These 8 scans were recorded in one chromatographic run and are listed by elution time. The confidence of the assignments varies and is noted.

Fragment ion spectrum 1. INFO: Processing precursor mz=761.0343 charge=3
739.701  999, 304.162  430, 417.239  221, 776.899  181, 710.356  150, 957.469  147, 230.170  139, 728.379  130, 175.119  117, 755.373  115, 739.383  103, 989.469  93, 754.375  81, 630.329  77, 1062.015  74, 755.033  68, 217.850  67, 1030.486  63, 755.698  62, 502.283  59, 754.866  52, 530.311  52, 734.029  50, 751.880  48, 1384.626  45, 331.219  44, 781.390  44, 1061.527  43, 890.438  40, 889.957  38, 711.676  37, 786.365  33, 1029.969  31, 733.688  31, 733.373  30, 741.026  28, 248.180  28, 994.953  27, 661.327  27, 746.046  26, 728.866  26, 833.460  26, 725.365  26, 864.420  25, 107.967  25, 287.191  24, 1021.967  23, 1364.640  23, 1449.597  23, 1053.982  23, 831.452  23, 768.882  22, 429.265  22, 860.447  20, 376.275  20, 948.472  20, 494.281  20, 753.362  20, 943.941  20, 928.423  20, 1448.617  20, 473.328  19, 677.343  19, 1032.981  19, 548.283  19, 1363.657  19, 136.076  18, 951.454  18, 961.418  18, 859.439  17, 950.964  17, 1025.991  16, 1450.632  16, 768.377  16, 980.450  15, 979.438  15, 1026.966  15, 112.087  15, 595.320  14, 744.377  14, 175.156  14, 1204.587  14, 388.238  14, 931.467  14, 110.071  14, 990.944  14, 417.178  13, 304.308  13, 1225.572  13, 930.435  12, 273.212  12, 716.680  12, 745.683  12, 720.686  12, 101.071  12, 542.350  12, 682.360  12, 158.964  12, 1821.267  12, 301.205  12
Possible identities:
  [TMT6plex]-TYTDAM[Oxidation]QNYN[Deamidated]GK[TMT6plex]DER [almost certain, 98%]
Formula: C90[13C]8H151N23[15N]2O35S
Bond coverage: 9 of 14
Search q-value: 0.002
Measured neutral mass: 2280.081 Da
Peak annotations: 175.119 = y1 | 304.162 = y2 | 833.460 = y5 | 417.239 = y5++ | 677.343 = y9++ | 786.365 = y11++ | 331.219 = b1 | 494.281 = b2 | 595.320 = b3 | 710.356 = b4 | 781.390 = b5 | 928.423 = b6 | 1448.617 = b10 | 989.469 = b13++ | 1053.982 = b14++ | 931.467 = y6-NH3 | 754.375 = y11-CH4SO++ | 1384.626 = b10-CH4SO | 980.450 = b13-H2O++ | 682.360 = a4 | 739.701 = precursor-CH4SO+++ | 755.033 = precursor-H2O+++ | 530.311 = internal N[Deamidated]GK[TMT6plex] | 101.071 = Q immonium | 112.087 = R-NH3 immonium | 136.076 = Y immonium | 230.170 = whole tag | 755.373 = precursor-H2O+++ iso1

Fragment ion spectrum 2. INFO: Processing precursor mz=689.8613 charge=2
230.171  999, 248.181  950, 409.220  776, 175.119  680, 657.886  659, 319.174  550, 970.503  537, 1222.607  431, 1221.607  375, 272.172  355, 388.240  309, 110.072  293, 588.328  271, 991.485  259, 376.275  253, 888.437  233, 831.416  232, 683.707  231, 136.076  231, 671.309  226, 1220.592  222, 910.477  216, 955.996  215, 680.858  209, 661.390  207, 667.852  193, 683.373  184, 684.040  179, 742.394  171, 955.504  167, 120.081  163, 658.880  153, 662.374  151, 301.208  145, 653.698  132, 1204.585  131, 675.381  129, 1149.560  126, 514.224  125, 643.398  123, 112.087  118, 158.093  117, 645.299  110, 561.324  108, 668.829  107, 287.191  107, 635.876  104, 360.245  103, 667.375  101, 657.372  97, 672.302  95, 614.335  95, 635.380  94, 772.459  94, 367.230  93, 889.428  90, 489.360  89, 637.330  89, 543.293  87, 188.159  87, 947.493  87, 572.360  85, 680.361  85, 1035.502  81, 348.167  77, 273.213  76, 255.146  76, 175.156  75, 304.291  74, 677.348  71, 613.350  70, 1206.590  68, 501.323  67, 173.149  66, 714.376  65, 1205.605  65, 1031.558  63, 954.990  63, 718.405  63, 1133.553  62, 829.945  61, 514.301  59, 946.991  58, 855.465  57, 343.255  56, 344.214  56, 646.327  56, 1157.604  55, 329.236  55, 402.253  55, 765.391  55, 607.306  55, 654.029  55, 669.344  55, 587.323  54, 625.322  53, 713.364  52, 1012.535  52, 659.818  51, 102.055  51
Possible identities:
  [TMT6plex]-GTPQ[Deamidated]QIDYAR [highly likely, 85%]
  [TMT6plex]-GTPQQ[Deamidated]IDYAR [less likely, 10%]
Formula: C57[13C]4H96N15[15N]O20
Bond coverage: 7 of 9
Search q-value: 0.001
Measured neutral mass: 1377.708 Da
Peak annotations, assuming the first: 175.119 = y1 | 409.220 = y3 | 637.330 = y5 | 319.174 = y5++ | 765.391 = y6 | 991.485 = y8 | 287.191 = b1 | 388.240 = b2 | 614.335 = b4 | 742.394 = b5 | 970.503 = b7 | 1133.553 = b8 | 158.093 = y1-NH3 | 360.245 = a2 | 680.858 = precursor-H2O++ | 112.087 = R-NH3 immonium | 136.076 = Y immonium | 230.171 = whole tag

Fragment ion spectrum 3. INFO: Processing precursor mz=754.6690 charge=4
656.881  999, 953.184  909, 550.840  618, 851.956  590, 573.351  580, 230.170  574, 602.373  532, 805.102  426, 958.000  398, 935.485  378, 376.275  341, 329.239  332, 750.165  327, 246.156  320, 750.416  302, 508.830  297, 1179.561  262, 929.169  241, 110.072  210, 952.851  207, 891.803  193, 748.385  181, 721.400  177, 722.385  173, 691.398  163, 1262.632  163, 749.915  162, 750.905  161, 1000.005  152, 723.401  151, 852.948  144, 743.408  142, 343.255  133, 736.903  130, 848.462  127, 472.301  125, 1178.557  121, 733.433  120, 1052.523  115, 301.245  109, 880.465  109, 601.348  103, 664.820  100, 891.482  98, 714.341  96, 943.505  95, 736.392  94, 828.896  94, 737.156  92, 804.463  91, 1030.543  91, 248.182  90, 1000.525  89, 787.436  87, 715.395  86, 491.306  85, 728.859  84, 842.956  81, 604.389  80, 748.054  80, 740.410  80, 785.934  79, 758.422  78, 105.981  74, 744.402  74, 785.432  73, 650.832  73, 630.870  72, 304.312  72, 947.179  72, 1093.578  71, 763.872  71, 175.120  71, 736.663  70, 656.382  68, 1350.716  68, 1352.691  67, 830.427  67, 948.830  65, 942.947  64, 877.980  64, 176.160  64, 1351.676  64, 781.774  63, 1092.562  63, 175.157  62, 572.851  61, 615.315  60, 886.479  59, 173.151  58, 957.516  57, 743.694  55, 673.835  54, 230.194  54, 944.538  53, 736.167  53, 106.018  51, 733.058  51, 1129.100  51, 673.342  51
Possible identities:
  [TMT6plex]-LEEAAK[TMT6plex]PDEQGQDEGK[TMT6plex]PEK[TMT6plex] picked at isotope +1 [almost certain, 99%]
Formula: C119[13C]16H220N28[15N]4O44
Bond coverage: 14 of 18
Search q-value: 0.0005
Measured neutral mass: 3014.647 Da (M+1 peak)
Peak annotations: 376.275 = y1 | 602.373 = y3 | 508.830 = y5++ | 573.351 = y6++ | 630.870 = y7++ | 723.401 = y9++ | 787.436 = y10++ | 851.956 = y11++ | 958.000 = y13++ | 781.774 = y15+++ | 848.462 = y17+++ | 891.482 = y18+++ | 343.255 = b1 | 472.301 = b2 | 601.348 = b3 | 743.408 = b5 | 550.840 = b6++ | 656.881 = b8++ | 721.400 = b9++ | 785.432 = b10++ | 877.980 = b12++ | 935.485 = b13++ | 1000.005 = b14++ | 805.102 = b16+++ | 880.465 = b18+++ | 842.956 = y11-H2O++ | 749.915 = precursor-H2O++++ | 750.165 = precursor-NH3++++ | 230.170 = whole tag | 750.416 = precursor-NH3++++ iso1 | 785.934 = b10++ iso1

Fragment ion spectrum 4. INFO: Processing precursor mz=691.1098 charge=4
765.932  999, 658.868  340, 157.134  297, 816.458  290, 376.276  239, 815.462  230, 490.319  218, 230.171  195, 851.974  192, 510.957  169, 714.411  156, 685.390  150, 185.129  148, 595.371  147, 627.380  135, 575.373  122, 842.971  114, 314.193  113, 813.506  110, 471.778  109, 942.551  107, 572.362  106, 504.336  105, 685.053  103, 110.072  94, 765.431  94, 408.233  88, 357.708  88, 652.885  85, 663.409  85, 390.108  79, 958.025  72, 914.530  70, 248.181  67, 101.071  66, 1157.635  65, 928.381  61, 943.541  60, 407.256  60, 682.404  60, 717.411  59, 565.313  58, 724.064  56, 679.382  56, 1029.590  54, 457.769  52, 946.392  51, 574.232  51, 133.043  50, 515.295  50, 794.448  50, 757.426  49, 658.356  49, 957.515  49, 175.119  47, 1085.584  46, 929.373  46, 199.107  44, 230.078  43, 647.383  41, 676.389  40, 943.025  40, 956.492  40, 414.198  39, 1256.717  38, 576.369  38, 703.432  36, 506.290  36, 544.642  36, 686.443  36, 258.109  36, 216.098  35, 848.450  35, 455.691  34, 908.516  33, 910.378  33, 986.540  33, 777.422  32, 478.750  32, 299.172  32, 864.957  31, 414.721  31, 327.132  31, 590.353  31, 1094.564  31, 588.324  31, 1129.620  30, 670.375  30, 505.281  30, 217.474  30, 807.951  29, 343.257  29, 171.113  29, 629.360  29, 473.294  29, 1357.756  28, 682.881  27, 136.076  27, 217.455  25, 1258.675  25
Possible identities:
  AINDC[Carbamidomethyl]PTSSLATPEDK[TMT6plex]EQAQK[TMT6plex] [almost certain, 99%]
Formula: C110[13C]8H195N29[15N]2O42S
Bond coverage: 15 of 20
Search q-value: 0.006
Measured neutral mass: 2760.410 Da
Peak annotations: 376.276 = y1 | 504.336 = y2 | 575.373 = y3 | 703.432 = y4 | 595.371 = y6++ | 652.885 = y7++ | 717.411 = y8++ | 765.932 = y9++ | 510.957 = y9+++ | 816.458 = y10++ | 544.642 = y10+++ | 851.974 = y11++ | 908.516 = y12++ | 185.129 = b2 | 299.172 = b3 | 414.198 = b4 | 574.232 = b5 | 946.392 = b9 | 757.426 = y9-NH3++ | 807.951 = y10-NH3++ | 842.971 = y11-H2O++ | 943.025 = y13-H2O++ | 986.540 = y14-H2O++ | 1085.584 = y16-H2O++ | 928.381 = b9-H2O | 929.373 = b9-NH3 | 157.134 = a2 | 171.113 = internal PT-CO | 199.107 = internal PT | 230.078 = internal ND | 258.109 = internal EQ | 390.108 = internal NDC[Carbamidomethyl] | 473.294 = internal DK[TMT6plex] | 956.492 = internal PEDK[TMT6plex]EQ | 101.071 = Q immonium | 133.043 = C(cam) immonium | 230.171 = whole tag

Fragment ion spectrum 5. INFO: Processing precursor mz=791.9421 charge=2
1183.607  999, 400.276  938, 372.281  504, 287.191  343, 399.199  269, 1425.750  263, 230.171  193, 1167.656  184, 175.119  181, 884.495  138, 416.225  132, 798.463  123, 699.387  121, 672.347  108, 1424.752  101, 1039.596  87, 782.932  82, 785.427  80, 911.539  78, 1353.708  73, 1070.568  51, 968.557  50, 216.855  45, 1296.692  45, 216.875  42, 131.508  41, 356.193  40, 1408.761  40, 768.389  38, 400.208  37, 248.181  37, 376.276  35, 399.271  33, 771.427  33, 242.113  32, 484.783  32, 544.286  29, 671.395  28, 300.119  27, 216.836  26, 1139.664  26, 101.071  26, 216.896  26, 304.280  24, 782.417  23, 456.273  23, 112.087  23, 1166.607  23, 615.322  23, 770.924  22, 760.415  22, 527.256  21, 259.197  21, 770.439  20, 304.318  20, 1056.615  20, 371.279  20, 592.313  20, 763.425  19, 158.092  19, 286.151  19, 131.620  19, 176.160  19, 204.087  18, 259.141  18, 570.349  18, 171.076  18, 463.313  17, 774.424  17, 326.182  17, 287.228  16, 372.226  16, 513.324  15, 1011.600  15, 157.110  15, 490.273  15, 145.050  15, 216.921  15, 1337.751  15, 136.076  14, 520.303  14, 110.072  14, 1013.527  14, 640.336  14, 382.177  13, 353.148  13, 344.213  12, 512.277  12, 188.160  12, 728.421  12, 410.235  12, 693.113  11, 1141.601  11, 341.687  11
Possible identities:
  [TMT6plex]-GIP[Oxidation]GEVLGAQP[Oxidation]GAR [more likely than not, 75%]
Measured neutral mass: 1581.870 Da
Peak annotations: 175.119 = y1 | 416.225 = y4 | 544.286 = y5 | 615.322 = y6 | 672.347 = y7 | 785.427 = y8 | 884.495 = y9 | 1070.568 = y11 | 1183.607 = y12 | 592.313 = y12++ | 1296.692 = y13 | 287.191 = b1 | 400.276 = b2 | 513.324 = b3 | 570.349 = b4 | 699.387 = b5 | 798.463 = b6 | 911.539 = b7 | 968.557 = b8 | 1039.596 = b9 | 1167.656 = b10 | 1408.761 = b13 | 157.110 = y1-H2O | 158.092 = y1-NH3 | 286.151 = y3-NH3 | 399.199 = y4-NH3 | 527.256 = y5-NH3 | 640.336 = y13-NH3++ | 259.197 = a1 | 372.281 = a2 | 671.395 = a5 | 1011.600 = a9 | 1139.664 = a10 | 782.932 = precursor-H2O++ | 171.076 = internal P[Oxidation]G | 242.113 = internal QP[Oxidation] | 300.119 = internal P[Oxidation]GE | 101.071 = Q immonium | 112.087 = R-NH3 immonium | 230.171 = whole tag

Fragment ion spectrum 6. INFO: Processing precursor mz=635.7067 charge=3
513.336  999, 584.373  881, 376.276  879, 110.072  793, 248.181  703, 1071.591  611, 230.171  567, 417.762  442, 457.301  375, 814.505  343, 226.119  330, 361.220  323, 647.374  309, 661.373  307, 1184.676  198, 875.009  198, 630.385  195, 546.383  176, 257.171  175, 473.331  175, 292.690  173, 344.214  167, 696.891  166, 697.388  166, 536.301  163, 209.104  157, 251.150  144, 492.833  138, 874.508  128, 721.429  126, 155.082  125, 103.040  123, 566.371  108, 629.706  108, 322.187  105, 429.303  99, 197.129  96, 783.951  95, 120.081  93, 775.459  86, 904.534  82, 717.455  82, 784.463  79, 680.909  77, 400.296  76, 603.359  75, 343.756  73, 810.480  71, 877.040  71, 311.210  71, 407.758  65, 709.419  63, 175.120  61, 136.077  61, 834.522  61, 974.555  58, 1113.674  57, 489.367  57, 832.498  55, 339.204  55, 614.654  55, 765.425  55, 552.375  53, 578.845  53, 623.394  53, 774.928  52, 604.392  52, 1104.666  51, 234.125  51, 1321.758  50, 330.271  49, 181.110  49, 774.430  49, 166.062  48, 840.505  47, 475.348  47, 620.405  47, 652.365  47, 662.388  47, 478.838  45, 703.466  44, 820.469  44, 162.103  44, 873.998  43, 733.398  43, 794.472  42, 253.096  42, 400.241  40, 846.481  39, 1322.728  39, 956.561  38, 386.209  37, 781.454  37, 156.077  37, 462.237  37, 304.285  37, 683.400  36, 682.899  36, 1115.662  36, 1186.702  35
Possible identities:
  [TMT6plex]-PGALSTLSDLHAHK[TMT6plex] [more likely than not, 65%]
Measured neutral mass: 1904.098 Da
Peak annotations: 376.276 = y1 | 513.336 = y2 | 257.171 = y2++ | 584.373 = y3 | 292.690 = y3++ | 721.429 = y4 | 361.220 = y4++ | 834.522 = y5 | 417.762 = y5++ | 956.561 = b8 | 1071.591 = b9 | 1184.676 = b10 | 661.373 = b11++ | 696.891 = b12++ | 765.425 = b13++ | 652.365 = b11-H2O++ | 629.706 = precursor-H2O+++ | 181.110 = internal HA-CO | 209.104 = internal HA | 251.150 = internal LH | 322.187 = internal LHA | 110.072 = H immonium | 230.171 = whole tag | 697.388 = b12++ iso1

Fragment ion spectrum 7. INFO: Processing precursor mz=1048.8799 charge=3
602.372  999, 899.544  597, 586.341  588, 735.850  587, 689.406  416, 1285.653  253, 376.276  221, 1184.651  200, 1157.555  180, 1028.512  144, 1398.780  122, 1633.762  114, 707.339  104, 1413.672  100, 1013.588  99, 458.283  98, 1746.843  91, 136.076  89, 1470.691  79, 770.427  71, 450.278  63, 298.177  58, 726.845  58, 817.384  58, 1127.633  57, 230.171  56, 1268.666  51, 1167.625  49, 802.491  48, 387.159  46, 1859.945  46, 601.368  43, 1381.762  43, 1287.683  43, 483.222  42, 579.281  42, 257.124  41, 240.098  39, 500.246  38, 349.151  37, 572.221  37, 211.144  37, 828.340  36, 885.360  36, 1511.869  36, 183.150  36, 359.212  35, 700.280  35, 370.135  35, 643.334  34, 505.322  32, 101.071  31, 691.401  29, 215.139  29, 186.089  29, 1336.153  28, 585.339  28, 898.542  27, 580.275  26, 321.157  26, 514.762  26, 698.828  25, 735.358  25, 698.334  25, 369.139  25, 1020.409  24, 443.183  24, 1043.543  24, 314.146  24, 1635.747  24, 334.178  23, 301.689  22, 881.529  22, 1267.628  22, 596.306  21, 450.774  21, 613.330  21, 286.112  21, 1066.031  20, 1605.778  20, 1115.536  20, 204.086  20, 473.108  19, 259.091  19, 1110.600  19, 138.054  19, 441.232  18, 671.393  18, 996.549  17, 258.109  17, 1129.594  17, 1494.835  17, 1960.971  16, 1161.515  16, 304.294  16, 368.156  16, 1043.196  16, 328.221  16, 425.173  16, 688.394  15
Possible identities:
  [TMT6plex]-EVQPSEEEQQGYILTGNNPLSPEK[TMT6plex] [almost certain, 99%]
Formula: C131[13C]8H220N32[15N]2O48
Bond coverage: 20 of 23
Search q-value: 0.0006
Measured neutral mass: 3143.618 Da
Peak annotations: 376.276 = y1 | 505.322 = y2 | 602.372 = y3 | 301.689 = y3++ | 689.406 = y4 | 802.491 = y5 | 899.544 = y6 | 450.278 = y6++ | 1013.588 = y7 | 1127.633 = y8 | 1184.651 = y9 | 1398.780 = y11 | 1511.869 = y12 | 359.212 = b1 | 458.283 = b2 | 586.341 = b3 | 770.427 = b5 | 1028.512 = b7 | 1157.555 = b8 | 1413.672 = b10 | 1470.691 = b11 | 1633.762 = b12 | 1746.843 = b13 | 1859.945 = b14 | 1960.971 = b15 | 585.339 = y3-NH3 | 671.393 = y4-H2O | 881.529 = y6-H2O | 996.549 = y7-NH3 | 1110.600 = y8-NH3 | 1167.625 = y9-NH3 | 1268.666 = y10-NH3 | 1381.762 = y11-NH3 | 1494.835 = y12-NH3 | 1043.196 = precursor-NH3+++ | 183.150 = internal PL-CO | 186.089 = internal QG | 211.144 = internal PL | 215.139 = internal LT | 240.098 = internal EQ-H2O | 257.124 = internal QQ | 258.109 = internal EQ | 259.091 = internal EE | 298.177 = internal PLS | 314.146 = internal QQG | 334.178 = internal GYI | 349.151 = internal QGY | 572.221 = internal PSEEE | 700.280 = internal PSEEEQ | 101.071 = Q immonium | 136.076 = Y immonium | 230.171 = whole tag

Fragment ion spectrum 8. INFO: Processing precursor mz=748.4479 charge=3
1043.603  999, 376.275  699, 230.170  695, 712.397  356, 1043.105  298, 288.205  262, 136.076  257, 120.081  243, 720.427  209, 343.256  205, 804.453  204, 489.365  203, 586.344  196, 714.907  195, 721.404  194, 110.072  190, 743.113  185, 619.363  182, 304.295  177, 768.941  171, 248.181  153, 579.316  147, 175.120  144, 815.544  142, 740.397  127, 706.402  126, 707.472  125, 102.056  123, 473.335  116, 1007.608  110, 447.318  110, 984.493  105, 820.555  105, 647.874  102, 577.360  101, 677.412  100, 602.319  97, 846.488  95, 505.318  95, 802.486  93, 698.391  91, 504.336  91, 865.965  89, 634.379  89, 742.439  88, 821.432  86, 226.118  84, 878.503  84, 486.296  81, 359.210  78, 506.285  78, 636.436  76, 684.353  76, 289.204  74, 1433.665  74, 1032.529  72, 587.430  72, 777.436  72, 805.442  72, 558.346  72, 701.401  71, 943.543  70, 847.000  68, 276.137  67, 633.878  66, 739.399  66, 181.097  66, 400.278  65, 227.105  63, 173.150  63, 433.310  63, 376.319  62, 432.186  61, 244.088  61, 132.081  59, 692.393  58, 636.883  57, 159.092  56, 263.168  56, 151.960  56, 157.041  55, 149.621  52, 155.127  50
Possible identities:
  [TMT6plex]-K[TMT6plex]VESLQEEIAFLK[TMT6plex] with a sodium ion in place of a proton (+21.982 Da) (unlocalised) [highly likely, 90%]
Measured neutral mass: 2242.322 Da
Peak annotations: 376.275 = y1 | 489.365 = y2 | 636.436 = y3 | 707.472 = y4 | 820.555 = y5 | 486.296 = y6++ | 714.907 = y10++ | 587.430 = b1 | 815.544 = b3 | 636.883 = b7++ | 712.397 = b8++ | 768.941 = b9++ | 804.453 = b10++ | 706.402 = y10-NH3++ | 742.439 = precursor-H2O+++ | 102.056 = E immonium | 120.081 = F immonium | 230.170 = whole tag

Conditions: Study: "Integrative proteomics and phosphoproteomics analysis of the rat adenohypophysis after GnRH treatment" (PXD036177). Sample species: Rattus norvegicus. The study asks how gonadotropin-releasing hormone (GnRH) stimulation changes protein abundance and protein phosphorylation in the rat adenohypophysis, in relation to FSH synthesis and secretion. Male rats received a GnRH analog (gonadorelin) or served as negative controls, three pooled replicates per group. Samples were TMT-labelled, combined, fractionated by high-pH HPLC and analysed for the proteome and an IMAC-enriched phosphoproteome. Sample details: material: adenohypophysis; multiplexed conditions: negative control and GnRH (gonadorelin) treated. Cleaved with trypsin. The peptide ions were fragmented by HCD; the mass spectrometer was Q Exactive HF.